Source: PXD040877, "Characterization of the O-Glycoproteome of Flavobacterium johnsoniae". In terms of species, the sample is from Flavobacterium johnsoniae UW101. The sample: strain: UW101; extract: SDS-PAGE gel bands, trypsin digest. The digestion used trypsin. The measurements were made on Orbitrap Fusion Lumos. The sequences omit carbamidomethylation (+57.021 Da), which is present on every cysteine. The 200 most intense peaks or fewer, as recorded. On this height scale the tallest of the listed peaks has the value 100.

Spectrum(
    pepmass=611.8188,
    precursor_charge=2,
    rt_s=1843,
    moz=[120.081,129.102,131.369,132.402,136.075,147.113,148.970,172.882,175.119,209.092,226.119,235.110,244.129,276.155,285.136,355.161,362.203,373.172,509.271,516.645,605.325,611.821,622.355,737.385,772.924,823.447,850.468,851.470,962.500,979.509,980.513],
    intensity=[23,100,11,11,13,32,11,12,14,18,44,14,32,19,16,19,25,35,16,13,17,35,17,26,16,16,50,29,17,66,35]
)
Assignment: DKELDLFNTK
Chance of being right: 0.99
Competing matches: none
Mods: none | Molecular formula: C54H87N13O19 | Calculated monoisotopic mass: 1221.6241 Da | Matched intensity: 75% | Cleavages seen: 7 of 9 | Protein match: Uncharacterized protein (Fjoh_0601, A5FMD1) | Location: 464-473 | Precursor neutral mass: 1221.623 Da | Residues whose order the peaks leave open: D1-K2, N8-T9
Fragment matches: 120.081 is imm F, 129.102 is y1-H2O, 147.113 is y1, 226.119 is b2-H2O, 244.129 is b2, 355.161 is b3-H2O, 362.203 is y3, 373.172 is b3, 509.271 is y4, 605.325 is y5-NH3, 611.821 is precursor(2+), 622.355 is y5, 737.385 is y6, 850.468 is y7, 851.470 is y7 isotope, 979.509 is y8, 980.513 is y8 isotope